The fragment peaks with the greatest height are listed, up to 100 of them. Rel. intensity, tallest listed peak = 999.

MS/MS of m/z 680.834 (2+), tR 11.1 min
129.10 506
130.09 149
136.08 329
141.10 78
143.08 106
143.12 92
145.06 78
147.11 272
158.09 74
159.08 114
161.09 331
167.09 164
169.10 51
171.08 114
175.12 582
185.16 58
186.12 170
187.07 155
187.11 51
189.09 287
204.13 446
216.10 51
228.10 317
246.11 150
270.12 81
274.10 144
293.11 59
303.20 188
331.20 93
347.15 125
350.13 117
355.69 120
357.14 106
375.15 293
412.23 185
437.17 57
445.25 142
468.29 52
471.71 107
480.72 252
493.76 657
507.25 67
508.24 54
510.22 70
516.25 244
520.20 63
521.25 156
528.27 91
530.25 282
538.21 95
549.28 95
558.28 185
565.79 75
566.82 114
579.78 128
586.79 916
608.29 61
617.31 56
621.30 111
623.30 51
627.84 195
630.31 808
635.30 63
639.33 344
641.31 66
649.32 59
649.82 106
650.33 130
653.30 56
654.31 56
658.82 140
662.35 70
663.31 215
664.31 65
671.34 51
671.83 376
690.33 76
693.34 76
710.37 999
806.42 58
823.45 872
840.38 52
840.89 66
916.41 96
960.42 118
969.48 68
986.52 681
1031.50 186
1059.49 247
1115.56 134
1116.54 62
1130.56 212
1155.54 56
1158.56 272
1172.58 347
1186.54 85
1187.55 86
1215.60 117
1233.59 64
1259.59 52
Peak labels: 175.12 = y1, 331.20 = y3, 445.25 = y4, 639.33 = y5, 710.37 = y6, 355.69 = y6^2, 823.45 = y7, 412.23 = y7^2, 986.52 = y8, 493.76 = y8^2, 1115.56 = y9, 558.28 = y9^2, 1172.58 = y10, 586.79 = y10^2, 630.31 = y11^2, 189.09 = b2, 246.11 = b3, 375.15 = b4, 538.21 = b5, 916.41 = b8, 1186.54 = b11, 158.09 = y1-NH3, 693.34 = y6-NH3, 806.42 = y7-NH3, 969.48 = y8-NH3, 549.28 = y9-H2O^2, 1155.54 = y10-NH3, 621.30 = y11-H2O^2, 171.08 = b2-H2O, 228.10 = b3-H2O, 357.14 = b4-H2O, 520.20 = b5-H2O, 161.09 = a2, 347.15 = a4, 510.22 = a5, 1158.56 = a11, 671.83 = precursor-H2O^2, 145.06 = internal-SG, 159.08 = internal-GE-CO, 187.07 = internal-GE, 274.10 = internal-SGE, 293.11 = internal-EY, 350.13 = internal-GEY, 437.17 = internal-SGEY, 136.08 = imm(Y)
Best match: TSGEYLAH(+57.02)NGVR
Confidence in the match: 90%
Formula: C57H89N19O20 | Theoretical neutral mass: 1359.6531 Da | Matched intensity: 62% | Backbone bonds with an ion: 10 of 11 | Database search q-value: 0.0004 | Residues the ladder does not order: G10-V11

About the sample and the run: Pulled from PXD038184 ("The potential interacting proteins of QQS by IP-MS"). organism=Arabidopsis thaliana. Sample details: material: anthers; time: flower stage 12-15; extract: immunoprecipitate. Proteins were digested with trypsin. For these measurements the instrument was LTQ and fragmentation was done by HCD.